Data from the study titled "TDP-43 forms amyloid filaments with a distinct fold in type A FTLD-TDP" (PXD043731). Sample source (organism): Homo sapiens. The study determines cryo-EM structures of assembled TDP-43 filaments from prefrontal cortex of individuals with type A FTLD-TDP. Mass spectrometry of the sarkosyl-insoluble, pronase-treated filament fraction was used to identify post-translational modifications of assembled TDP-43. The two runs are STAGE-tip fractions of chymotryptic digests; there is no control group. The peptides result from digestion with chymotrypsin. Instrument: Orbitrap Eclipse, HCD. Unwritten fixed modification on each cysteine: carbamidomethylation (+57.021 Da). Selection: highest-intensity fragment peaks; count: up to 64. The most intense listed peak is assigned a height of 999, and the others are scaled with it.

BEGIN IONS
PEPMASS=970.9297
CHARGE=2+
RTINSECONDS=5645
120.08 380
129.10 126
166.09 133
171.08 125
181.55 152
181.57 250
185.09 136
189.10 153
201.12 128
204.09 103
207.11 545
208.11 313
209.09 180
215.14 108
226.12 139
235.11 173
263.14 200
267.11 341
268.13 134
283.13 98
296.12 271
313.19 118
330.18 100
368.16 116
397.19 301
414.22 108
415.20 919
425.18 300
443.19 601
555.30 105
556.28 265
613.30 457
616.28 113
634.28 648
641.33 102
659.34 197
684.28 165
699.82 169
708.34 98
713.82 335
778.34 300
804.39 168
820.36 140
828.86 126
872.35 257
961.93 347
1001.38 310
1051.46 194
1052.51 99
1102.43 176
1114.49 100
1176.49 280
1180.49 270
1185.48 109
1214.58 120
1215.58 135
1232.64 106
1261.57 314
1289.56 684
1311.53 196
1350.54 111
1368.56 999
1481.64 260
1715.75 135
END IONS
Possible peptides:
- QPSFLGMESCGIHETTF - very high, 99%
Formula: C84H125N21O28S2
Theoretical neutral mass: 1939.8444 Da
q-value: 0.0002
Neutral mass: 1939.845 Da
Peak annotations: 1368.56 (y12); 1289.56 (b12-H2O); 634.28 (y5); 443.19 (b4-NH3); 207.11 (int(SF-CO)); 613.30 (b6-NH3); 120.08 (immonium F); 961.93 (precursor-H2O^2); 267.11 (int(HE)); 713.82 (b13-H2O^2); 208.11 (b2-H2O); 778.34 (b14-H2O^2); 1176.49 (b11-H2O); 296.12 (b3-NH3); 1180.49 (y10); 556.28 (b5-NH3); 1481.64 (y13); 1311.53 (y11); 1051.46 (y9); 209.09 (b2-NH3); 235.11 (int(SF)); 804.39 (y7); 226.12 (b2); 185.09 (int(PS)); 1715.75 (y15); 166.09 (y1); 828.86 (b15-H2O^2); 368.16 (int(HET)); 616.28 (y5-H2O); 1350.54 (y12-H2O)